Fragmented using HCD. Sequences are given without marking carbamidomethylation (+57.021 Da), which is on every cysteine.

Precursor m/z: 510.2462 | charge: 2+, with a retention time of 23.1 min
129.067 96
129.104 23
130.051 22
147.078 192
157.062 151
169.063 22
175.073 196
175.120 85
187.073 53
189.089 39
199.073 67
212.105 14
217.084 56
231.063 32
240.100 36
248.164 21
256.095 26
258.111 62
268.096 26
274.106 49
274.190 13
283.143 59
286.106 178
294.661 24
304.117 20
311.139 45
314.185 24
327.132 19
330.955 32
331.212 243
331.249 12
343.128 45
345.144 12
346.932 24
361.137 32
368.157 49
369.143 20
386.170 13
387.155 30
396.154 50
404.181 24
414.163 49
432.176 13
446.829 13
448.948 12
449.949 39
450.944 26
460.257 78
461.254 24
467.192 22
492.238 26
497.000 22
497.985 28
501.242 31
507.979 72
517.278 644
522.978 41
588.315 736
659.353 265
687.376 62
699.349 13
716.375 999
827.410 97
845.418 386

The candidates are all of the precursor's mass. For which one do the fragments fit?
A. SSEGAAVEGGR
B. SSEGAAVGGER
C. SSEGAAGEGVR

Which one? C, SSEGAAGEGVR. Ion matches (b and y): 11 for A, 11 for B and 14 for C.

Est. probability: 99%
Peak labels: 175.120 is y1, 274.190 is y2, 331.212 is y3, 460.257 is y4, 517.278 is y5, 588.315 is y6, 294.661 is y6^2+, 659.353 is y7, 716.375 is y8, 845.418 is y9, 175.073 is b2, 304.117 is b3, 361.137 is b4, 432.176 is b5, 314.185 is y3-NH3, 699.349 is y8-NH3, 827.410 is y9-H2O, 157.062 is b2-H2O, 286.106 is b3-H2O, 343.128 is b4-H2O, 414.163 is b5-H2O, 147.078 is a2, 404.181 is a5, 501.242 is p-H2O^2+, 129.067 is int. GA, 169.063 is int. EG-H2O, 187.073 is int. EG, 189.089 is int. SE-CO, 199.073 is int. SE-H2O, 217.084 is int. SE, 240.100 is int. EGA-H2O, 256.095 is int. SEG-H2O, 258.111 is int. EGA, 274.106 is int. SEG, 345.144 is int. SEGA